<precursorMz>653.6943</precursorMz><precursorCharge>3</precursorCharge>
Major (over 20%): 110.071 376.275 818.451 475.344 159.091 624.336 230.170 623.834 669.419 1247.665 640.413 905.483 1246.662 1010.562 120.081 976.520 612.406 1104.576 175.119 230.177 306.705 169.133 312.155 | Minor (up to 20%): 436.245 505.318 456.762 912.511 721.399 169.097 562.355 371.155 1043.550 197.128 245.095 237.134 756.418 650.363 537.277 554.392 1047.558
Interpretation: K(+229.16)PVDWGAASPAIQSFR
Chance of being right: 0.95
Mods: a TMT 6/10/11-plex tag on K1
Cleavages seen: 11 of 15
Protein match: Gamma-crystallin S (Crygs, O35486)
Stretches of unproven order: K1-V3, Q13-F15
Assigned peaks: 175.119 y1+ +R, 537.277 y4+ +QSF, 650.363 y5+ +I, 721.399 y6+ +A, 818.451 y7+ +P, 905.483 y8+ +S, 976.520 y9+ +A, 1047.558 y10+ +A, 1104.576 y11+ +G, 554.392 b3+ +K(+229.16)PV, 669.419 b4+ +D, 912.511 b6+ +WG, 456.762 b6++, 312.155 PVD internal, 120.081 F immonium, 159.091 W immonium, 230.170 whole tag

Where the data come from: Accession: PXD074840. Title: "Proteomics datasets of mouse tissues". Sample organism: Mus musculus. Recorded for this sample: strain: C57BL/6N; sex: male and female mixed in TMT set. Protein cleavage by trypsin. Note that the data were acquired on Orbitrap Exploris 240 with HCD fragmentation.